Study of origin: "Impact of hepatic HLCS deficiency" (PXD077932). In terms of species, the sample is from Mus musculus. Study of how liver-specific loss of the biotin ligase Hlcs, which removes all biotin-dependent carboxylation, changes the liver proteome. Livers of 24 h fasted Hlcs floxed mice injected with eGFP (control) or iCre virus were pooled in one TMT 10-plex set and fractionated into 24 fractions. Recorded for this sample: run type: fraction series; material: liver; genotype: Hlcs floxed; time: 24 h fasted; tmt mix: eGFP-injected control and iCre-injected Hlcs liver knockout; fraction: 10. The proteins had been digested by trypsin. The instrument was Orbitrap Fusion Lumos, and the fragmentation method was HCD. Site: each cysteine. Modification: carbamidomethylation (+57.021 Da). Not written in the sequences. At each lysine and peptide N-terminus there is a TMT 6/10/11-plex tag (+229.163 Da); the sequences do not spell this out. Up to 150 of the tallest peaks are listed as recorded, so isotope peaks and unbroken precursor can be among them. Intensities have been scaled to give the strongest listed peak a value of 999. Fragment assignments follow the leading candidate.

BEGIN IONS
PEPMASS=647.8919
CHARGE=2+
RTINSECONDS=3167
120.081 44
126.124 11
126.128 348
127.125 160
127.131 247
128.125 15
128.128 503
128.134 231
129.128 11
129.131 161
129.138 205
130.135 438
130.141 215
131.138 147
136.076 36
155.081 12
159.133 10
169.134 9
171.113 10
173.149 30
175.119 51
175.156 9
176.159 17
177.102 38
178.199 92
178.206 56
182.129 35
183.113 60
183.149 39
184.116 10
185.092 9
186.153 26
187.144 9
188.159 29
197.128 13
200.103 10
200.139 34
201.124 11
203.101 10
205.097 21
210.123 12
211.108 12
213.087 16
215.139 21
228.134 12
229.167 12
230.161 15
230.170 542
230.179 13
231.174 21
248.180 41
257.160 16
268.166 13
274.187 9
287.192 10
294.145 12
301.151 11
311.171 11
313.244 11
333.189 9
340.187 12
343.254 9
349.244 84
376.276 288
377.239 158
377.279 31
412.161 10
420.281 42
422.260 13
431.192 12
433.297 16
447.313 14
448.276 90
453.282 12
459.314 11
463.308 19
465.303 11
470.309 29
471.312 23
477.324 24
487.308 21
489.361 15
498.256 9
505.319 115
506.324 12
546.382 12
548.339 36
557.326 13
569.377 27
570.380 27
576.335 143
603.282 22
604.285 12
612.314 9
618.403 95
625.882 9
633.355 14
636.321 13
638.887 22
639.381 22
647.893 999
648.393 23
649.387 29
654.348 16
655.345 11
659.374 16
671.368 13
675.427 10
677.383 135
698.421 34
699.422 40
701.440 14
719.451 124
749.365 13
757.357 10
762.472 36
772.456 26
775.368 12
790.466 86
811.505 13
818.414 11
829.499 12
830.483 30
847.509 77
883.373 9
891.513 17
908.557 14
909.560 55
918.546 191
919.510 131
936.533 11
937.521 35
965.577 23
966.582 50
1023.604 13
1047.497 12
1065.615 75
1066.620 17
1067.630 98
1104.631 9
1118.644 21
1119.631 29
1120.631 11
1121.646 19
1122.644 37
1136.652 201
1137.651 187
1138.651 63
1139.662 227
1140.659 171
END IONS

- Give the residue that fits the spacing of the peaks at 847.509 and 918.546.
  Gap of 71.037 observed, consistent with residue mass 71.037 for alanine (A).

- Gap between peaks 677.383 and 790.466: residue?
  It works out to 113.083, which fits leucine or isoleucine (L/I) (residue mass 113.084).

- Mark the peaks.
    376.276 y1+ +K
  505.319 y2+ +E
  618.403 y3+ +L
  719.451 y4+ +T
  847.509 y5+ +Q
  918.546 y6+ +A
  377.239 b1+ +F
  448.276 b2+ +A
  576.335 b3+ +Q
  677.383 b4+ +T
  790.466 b5+ +L
  919.510 b6+ +E
  487.308 y2-H2O+
  701.440 y4-H2O+
  829.499 y5-H2O+
  830.483 y5-NH3+
  659.374 b4-H2O+
  772.456 b5-H2O+
  349.244 a1+
  420.281 a2+
  548.339 a3+
  649.387 a4+
  762.472 a5+
  891.513 a6+
  638.887 p-H2O++
  639.381 p-NH3++
  647.893 p++
  187.144 TL-CO internal
  197.128 TL-H2O internal
  200.103 AQ internal
  215.139 TL internal
  301.151 AQT internal
  120.081 F immonium
  230.170 tag ion
  126.124 tag reporter
  126.128 tag reporter
  127.125 tag reporter
  127.131 tag reporter
  128.125 tag reporter
  128.128 tag reporter
  128.134 tag reporter
  129.128 tag reporter
  129.131 tag reporter
  129.138 tag reporter
  130.135 tag reporter
  130.141 tag reporter
  131.138 tag reporter
  231.174 tag ion isotope
  377.279 y1+ isotope
  506.324 y2+ isotope
  648.393 p++ isotope

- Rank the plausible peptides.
  FAQTLEK [99%]